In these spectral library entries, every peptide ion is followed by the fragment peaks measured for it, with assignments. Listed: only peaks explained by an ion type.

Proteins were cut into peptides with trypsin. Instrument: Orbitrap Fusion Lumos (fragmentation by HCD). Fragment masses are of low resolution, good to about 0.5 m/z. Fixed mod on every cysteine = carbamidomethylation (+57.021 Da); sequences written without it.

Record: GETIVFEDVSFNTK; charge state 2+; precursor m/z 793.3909
  187.2[34] <b2>
  230.1[25] <y2-H2O>
  248.2[6] <y2>
  270.1[39] <b3-H2O>
  288.2[45] <b3>
  344.2[6] <y3-H2O>
  362.2[18] <y3>
  373.3[11] <a4>
  383.2[37] <b4-H2O>
  401.2[19] <b4>
  472.3[8] <a5>
  482.3[10] <b5-H2O>
  491.3[7] <y4-H2O>
  509.3[17] <y4>
  578.3[7] <y5-H2O>
  579.4[8] <y5-NH3>
  596.4[39] <y5>
  597.3[15] <y5 isotope>
  629.4[6] <b6-H2O>
  695.4[21] <y6>
  696.4[9] <y6 isotope>
  810.5[23] <y7>
  811.5[9] <y7 isotope>
  921.5[8] <y8-H2O>
  939.5[32] <y8>
  940.5[20] <y8 isotope>
  972.6[23] <b9-H2O>
  1068.5[6] <y9-H2O>
  1069.5[11] <y9-NH3>
  1086.5[100] <y9>
  1087.6[49] <y9 isotope>
  1168.6[8] <y10-NH3>
  1185.6[71] <y10>
  1186.6[40] <y10 isotope>
  1298.7[7] <y11>
Probability correct: 0.99

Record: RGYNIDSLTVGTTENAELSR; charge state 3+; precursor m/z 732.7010
  175.1[16] <y1>
  262.2[9] <y2>
  345.1[7] <y6++>
  375.2[13] <y3>
  403.8[17] <b7++>
  460.3[11] <b8++ or y8++>
  491.3[20] <b4>
  504.3[17] <y4>
  510.8[34] <b9++ or y9++>
  575.4[14] <y5>
  586.3[8] <b5-H2O>
  588.8[8] <y11++ or b11++>
  604.4[20] <b5>
  689.4[62] <y6>
  690.4[21] <y6 isotope>
  719.4[46] <b6>
  806.5[63] <b7>
  807.4[24] <b7 isotope>
  818.4[41] <y7>
  819.5[21] <y7 isotope>
  891.5[21] <a8>
  919.5[74] <y8 or b8>
  1020.5[85] <y9 or b9>
  1077.5[100] <y10>
  1078.5[54] <y10 isotope>
  1119.6[28] <b10>
  1120.6[15] <b10 isotope>
  1176.7[42] <y11 or b11>
  1277.8[11] <y12 or b12>
Probability correct: 0.99